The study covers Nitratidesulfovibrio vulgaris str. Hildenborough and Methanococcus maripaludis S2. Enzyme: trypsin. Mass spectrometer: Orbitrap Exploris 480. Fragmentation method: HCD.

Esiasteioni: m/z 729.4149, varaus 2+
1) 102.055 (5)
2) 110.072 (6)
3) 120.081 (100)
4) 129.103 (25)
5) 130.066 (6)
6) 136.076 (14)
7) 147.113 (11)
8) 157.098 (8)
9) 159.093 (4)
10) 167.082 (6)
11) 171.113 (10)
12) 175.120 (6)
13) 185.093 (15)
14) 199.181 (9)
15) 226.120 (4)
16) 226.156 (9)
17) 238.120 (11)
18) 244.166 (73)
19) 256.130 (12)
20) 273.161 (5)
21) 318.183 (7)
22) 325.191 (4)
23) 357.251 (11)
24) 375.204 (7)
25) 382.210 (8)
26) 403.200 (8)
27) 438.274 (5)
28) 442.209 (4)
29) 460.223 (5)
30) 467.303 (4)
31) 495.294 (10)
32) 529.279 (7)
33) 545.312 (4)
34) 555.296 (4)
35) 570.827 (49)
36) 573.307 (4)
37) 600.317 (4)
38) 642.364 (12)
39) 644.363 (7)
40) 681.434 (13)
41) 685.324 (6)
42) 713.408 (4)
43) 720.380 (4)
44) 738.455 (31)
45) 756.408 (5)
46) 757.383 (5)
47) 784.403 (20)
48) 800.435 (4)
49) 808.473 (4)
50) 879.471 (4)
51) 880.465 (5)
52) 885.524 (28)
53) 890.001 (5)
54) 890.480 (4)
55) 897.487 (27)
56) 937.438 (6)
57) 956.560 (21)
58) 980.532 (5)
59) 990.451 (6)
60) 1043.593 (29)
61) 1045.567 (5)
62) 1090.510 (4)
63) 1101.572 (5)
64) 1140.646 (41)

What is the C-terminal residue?
Lysine, written K.

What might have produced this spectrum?
LGFPSAFGPQVIPK (0.99)

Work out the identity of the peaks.
m/z 120.081: F immonium
m/z 244.166: y2+
m/z 570.827: y11++
m/z 1140.646: y11+
m/z 738.455: y7+
m/z 1043.593: y10+
m/z 885.524: y8+
m/z 129.103: y1-H2O+
m/z 956.560: y9+
m/z 185.093: internal PS
m/z 681.434: y6+
m/z 256.130: internal PSA
m/z 357.251: y3+
m/z 238.120: internal PSA-H2O
m/z 147.113: y1+
m/z 171.113: b2+
m/z 226.156: y2-H2O+
m/z 157.098: internal PS-CO
m/z 382.210: internal GPQV
m/z 403.200: internal FPSA
m/z 644.363: y12++
m/z 318.183: b3+
m/z 167.082: internal PS-H2O
m/z 438.274: internal PQVI
m/z 1101.572: b11+
m/z 460.223: internal PSAFG
m/z 545.312: a6+
m/z 720.380: b7+
m/z 573.307: b6+
m/z 226.120: internal PQ
m/z 555.296: b6-H2O+
m/z 325.191: internal PQV

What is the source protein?
Riboflavin synthase (ribE, Q72CT3, Nitratidesulfovibrio vulgaris), residues 122 to 135.

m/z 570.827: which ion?
m/z 570.827, ion y11++, the last 11 residues (PSAFGPQVIPK), charge 2+.

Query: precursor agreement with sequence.
The m/z should be 729.4112 in theory, so the error is +5.1 ppm.

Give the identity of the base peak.
Ion F immonium is the peak at m/z 120.081: the immonium ion of phenylalanine.